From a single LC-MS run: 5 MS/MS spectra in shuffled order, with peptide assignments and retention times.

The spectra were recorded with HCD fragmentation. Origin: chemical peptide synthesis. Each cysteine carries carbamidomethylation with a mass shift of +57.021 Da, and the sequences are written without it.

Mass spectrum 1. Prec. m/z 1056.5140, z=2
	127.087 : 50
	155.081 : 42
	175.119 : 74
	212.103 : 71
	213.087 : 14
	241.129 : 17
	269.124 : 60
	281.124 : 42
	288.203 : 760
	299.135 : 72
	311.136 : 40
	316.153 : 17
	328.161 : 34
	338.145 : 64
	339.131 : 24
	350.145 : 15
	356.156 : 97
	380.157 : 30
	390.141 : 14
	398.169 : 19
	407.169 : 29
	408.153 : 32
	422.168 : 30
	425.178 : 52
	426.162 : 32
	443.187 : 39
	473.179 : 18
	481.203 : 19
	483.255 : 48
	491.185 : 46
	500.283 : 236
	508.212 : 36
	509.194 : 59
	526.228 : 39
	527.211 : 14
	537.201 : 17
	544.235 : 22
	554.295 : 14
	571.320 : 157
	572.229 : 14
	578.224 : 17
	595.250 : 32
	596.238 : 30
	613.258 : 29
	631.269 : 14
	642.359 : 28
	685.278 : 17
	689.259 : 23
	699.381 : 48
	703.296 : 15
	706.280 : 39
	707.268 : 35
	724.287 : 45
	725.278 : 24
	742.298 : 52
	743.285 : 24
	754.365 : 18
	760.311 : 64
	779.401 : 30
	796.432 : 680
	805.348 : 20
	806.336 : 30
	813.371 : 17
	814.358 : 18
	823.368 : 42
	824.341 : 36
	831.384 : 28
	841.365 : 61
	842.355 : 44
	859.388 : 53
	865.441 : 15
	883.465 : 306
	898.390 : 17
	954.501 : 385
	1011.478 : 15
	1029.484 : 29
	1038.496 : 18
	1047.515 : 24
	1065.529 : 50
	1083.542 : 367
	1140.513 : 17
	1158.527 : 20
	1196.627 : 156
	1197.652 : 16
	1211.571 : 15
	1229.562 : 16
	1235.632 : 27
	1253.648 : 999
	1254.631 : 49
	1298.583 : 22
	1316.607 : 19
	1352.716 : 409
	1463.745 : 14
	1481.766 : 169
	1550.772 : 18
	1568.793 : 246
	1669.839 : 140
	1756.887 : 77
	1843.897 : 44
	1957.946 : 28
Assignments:
y1	175.119
y2	288.203
y4	500.283
y5	571.320
y6	642.359
y7	699.381
y8	796.432
y9	883.465
y10	954.501
y11	1083.542
y12	1196.627
y13	1253.648
y14	1352.716
y15	1481.766
y16	1568.793
y17	1669.839
y19	1843.897
y20	1957.946
b2	155.081
b3	269.124
b4	356.156
b5	443.187
b6	544.235
b7	631.269
b8	760.311
b11	1029.484
b12	1158.527
b13	1229.562
b14	1316.607
y4-NH3	483.255
y5-NH3	554.295
y8-NH3	779.401
y11-H2O	1065.529
y13-H2O	1235.632
y15-H2O	1463.745
y16-H2O	1550.772
b4-H2O	338.145
b4-NH3	339.131
b5-H2O	425.178
b5-NH3	426.162
b6-H2O	526.228
b6-NH3	527.211
b7-H2O	613.258
b8-H2O	742.298
b8-NH3	743.285
b9-H2O	841.365
b9-NH3	842.355
b10-H2O	898.390
b11-H2O	1011.478
b12-H2O	1140.513
b14-H2O	1298.583
a2	127.087
a3	241.129
a4	328.161
precursor-H2O²⁺	1047.515
internal PN	212.103
internal PD	213.087
internal PNS-H2O	281.124
internal PNS	299.135
Putative IDs:
  GPNSSTSEVGLEASPGAAPDLR - 0.99
Retention time: 33.5 min

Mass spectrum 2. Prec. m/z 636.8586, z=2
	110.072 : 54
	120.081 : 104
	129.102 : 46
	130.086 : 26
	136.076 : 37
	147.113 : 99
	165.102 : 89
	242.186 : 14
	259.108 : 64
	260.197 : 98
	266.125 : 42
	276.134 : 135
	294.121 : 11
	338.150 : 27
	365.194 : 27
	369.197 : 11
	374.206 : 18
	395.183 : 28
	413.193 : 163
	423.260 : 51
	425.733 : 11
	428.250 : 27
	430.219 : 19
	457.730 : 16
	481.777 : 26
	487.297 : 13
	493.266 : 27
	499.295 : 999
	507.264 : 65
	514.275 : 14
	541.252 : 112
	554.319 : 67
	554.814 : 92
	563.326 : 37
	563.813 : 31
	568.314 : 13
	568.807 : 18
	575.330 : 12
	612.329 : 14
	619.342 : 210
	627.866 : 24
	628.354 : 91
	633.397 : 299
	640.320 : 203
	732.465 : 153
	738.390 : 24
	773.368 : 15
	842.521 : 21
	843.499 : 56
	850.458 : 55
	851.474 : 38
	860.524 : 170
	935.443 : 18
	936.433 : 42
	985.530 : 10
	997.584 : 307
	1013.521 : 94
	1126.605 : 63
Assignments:
y1	147.113
y2	260.197
y3	423.260
y5	633.397
y6	732.465
y7	860.524
y8	997.584
y8²⁺	499.295
y9²⁺	563.326
b2	276.134
b3	413.193
b4	541.252
b5	640.320
b7	850.458
b7²⁺	425.733
b8	1013.521
b8²⁺	507.264
b9	1126.605
y1-H2O	129.102
y1-NH3	130.086
y2-H2O	242.186
y7-NH3	843.499
y9-NH3²⁺	554.814
b2-NH3	259.108
b3-H2O	395.183
a5	612.329
a8	985.530
internal QH	266.125
internal HQV	365.194
internal PLY	374.206
imm(H)	110.072
imm(F)	120.081
imm(Y)	136.076
Putative IDs:
  FQHQVPLYLK - 0.99
Retention time: 32.3 min

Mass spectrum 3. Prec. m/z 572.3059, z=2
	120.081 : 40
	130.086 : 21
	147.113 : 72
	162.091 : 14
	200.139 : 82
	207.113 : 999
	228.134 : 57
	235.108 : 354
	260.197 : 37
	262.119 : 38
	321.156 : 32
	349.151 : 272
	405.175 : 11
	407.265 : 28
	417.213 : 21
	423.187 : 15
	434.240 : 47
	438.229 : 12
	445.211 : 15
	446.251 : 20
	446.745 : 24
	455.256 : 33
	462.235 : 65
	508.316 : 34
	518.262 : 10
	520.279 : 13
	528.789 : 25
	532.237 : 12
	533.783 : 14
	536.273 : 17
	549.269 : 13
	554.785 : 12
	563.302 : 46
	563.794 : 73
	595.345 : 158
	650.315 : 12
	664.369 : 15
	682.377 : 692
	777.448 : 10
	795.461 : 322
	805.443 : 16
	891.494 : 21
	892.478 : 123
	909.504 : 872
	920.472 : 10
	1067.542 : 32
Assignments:
y1	147.113
y2	260.197
y3	407.265
y4	508.316
y5	595.345
y6	682.377
y7	795.461
y8	909.504
y8²⁺	455.256
y9²⁺	528.789
b2	235.108
b3	349.151
b4	462.235
b5	549.269
y1-NH3	130.086
y6-H2O	664.369
y7-H2O	777.448
y8-H2O	891.494
y8-NH3	892.478
y8-H2O²⁺	446.251
y8-NH3²⁺	446.745
y9-NH3²⁺	520.279
b4-NH3	445.211
b5-NH3	532.237
a2	207.113
a3	321.156
a4	434.240
precursor-H2O²⁺	563.302
precursor-NH3²⁺	563.794
internal NL-CO	200.139
internal NL	228.134
internal FN	262.119
internal SSTF	423.187
imm(F)	120.081
Putative IDs:
  SFNLSSTFIK - 0.99
Retention time: 43.3 min

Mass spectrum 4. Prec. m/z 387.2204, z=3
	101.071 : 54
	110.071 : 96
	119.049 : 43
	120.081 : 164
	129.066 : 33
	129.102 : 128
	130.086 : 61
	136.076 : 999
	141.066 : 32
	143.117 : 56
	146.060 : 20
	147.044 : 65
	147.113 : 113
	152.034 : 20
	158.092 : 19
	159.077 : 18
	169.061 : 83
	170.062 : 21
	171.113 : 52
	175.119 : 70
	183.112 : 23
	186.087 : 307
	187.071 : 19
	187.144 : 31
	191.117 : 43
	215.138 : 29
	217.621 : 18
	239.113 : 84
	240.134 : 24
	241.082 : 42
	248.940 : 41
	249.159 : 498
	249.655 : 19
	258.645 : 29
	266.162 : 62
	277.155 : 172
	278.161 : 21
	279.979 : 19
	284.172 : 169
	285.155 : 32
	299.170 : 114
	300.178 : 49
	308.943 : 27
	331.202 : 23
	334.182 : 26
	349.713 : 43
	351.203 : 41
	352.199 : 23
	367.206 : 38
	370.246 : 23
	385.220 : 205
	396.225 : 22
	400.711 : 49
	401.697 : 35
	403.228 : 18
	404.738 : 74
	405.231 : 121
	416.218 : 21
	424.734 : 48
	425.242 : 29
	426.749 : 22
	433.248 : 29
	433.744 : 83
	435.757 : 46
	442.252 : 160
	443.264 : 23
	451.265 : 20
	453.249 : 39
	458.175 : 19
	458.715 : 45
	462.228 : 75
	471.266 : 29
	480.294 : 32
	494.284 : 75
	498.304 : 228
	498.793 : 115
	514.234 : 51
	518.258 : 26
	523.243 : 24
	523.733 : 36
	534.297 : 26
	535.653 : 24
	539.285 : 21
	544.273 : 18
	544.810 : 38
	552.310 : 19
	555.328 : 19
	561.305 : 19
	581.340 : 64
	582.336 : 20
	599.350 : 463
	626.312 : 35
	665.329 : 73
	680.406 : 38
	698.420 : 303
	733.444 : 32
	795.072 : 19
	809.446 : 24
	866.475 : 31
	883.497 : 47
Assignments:
y1	147.113
y2	284.172
y3	385.220
y4	498.304
y4²⁺	249.655
y5	599.350
y5²⁺	300.178
y6	698.420
y6²⁺	349.713
y8	883.497
y8²⁺	442.252
y9²⁺	498.793
b2	277.155
b5	561.305
y1-H2O	129.102
y1-NH3	130.086
y2-H2O	266.162
y3-H2O	367.206
y4-H2O	480.294
y5-H2O	581.340
y6-H2O	680.406
y7-NH3	809.446
y7-H2O²⁺	404.738
y7-NH3²⁺	405.231
y8-NH3	866.475
y8-H2O²⁺	433.248
y8-NH3²⁺	433.744
b5-NH3	544.273
a2	249.159
internal LG-CO	143.117
internal GQ-CO	158.092
internal LG	171.113
internal GQ	186.087
internal TL-CO	187.144
internal TL	215.138
internal TH	239.113
internal GQV	285.155
internal LGQ	299.170
internal LTH	352.199
internal TLTH	453.249
imm(Q)	101.071
imm(H)	110.071
imm(Y)	136.076
Putative IDs:
  YLGQVTLTHK - 0.99
Retention time: 27.1 min

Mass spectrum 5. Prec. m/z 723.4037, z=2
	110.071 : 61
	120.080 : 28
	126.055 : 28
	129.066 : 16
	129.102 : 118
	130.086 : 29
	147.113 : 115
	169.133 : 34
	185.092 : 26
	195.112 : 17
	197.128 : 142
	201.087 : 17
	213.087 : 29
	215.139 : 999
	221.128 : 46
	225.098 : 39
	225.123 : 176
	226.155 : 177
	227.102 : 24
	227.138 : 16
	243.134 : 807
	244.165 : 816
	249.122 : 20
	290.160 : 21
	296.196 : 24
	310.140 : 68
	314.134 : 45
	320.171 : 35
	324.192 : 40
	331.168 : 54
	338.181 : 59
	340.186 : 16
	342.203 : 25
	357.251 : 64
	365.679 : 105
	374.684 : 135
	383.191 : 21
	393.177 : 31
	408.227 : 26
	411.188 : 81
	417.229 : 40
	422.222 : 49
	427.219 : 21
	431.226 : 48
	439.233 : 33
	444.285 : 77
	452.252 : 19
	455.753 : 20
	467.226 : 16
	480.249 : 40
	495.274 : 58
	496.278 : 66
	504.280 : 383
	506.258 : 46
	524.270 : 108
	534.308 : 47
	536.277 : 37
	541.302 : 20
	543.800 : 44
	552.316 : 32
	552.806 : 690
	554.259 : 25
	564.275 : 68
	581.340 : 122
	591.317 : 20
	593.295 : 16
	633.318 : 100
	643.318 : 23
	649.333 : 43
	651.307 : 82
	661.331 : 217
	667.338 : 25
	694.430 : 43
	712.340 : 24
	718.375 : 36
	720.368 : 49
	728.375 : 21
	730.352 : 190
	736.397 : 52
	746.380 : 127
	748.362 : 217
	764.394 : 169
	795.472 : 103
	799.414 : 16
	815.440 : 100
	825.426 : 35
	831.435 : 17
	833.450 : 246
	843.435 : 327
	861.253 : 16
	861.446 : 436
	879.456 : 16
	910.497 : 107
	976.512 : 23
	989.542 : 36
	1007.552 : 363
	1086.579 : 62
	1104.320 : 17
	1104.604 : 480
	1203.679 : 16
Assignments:
y1	147.113
y2	244.165
y3	357.251
y4	444.285
y5	581.340
y6	694.430
y7	795.472
y8	910.497
y8²⁺	455.753
y9	1007.552
y9²⁺	504.280
y10	1104.604
y10²⁺	552.806
y11	1203.679
b2	243.134
b3	342.203
y1-H2O	129.102
y1-NH3	130.086
y2-H2O	226.155
y2-NH3	227.138
y9-H2O	989.542
y9-H2O²⁺	495.274
y10-H2O²⁺	543.800
b2-H2O	225.123
b3-H2O	324.192
b6-H2O	633.318
b10-H2O²⁺	536.277
a2	215.139
internal VP-CO	169.133
internal PD-CO	185.092
internal PP	195.112
internal VP	197.128
internal PD	213.087
internal HS	225.098
internal PPD	310.140
internal PDT	314.134
internal LHS-H2O	320.171
internal LHS	338.181
internal PPDT	411.188
internal PDTL	427.219
internal TLHS	439.233
internal DTLH	467.226
internal PPDTL	524.270
internal PDTLH	564.275
internal PDTLHS	651.307
internal PPDTLH	661.331
imm(H)	110.071
Putative IDs:
  ELVPPDTLHSLPK - 0.99
Retention time: 35.5 min